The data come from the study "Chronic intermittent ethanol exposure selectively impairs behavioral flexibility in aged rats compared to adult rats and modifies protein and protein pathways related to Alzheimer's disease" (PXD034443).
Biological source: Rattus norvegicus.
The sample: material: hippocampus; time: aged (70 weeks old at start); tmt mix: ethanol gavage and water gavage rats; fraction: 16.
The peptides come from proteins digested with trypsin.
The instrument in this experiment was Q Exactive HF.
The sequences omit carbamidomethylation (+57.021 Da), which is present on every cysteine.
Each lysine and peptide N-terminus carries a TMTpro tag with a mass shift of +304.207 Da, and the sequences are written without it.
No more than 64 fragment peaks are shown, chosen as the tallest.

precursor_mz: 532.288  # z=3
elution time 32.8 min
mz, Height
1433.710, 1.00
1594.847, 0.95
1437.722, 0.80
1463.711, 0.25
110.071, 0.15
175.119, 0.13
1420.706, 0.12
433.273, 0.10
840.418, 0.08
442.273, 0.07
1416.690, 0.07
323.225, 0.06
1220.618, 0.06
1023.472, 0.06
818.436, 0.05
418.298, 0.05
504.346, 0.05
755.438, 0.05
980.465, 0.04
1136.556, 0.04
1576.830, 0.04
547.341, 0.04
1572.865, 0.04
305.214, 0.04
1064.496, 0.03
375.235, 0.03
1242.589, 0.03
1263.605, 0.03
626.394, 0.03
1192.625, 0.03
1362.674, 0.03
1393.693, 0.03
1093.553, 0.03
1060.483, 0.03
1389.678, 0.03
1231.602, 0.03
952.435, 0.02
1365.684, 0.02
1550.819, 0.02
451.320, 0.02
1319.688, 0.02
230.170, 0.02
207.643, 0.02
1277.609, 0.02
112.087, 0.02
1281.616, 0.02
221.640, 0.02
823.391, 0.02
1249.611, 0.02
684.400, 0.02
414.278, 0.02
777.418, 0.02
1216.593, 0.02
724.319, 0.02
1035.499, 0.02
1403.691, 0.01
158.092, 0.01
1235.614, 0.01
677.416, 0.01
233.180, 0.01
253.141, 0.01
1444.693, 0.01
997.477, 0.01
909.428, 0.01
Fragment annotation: 175.119 y1+ +R; 375.235 y3+ +VT; 818.436 y7+; 442.273 b1+ +H; 221.640 b1++; 626.394 b3+ +IA; 777.418 b4+ +E[+21.9819]; 1220.618 b8+; 1319.688 b9+ +V; 158.092 y1-NH3+; 952.435 y8-NH3+; 1023.472 y9-NH3+; 1136.556 y10-NH3+; 414.278 a1+; 1192.625 a8+; 1594.847 precursor+; 110.071 Imm-H; 112.087 Imm-R-NH3; 305.214 whole tag
Likeliest peptide: HIAEVSQEVTR with a sodium ion in place of a proton (+21.982 Da); the site is not settled
Reliability: about even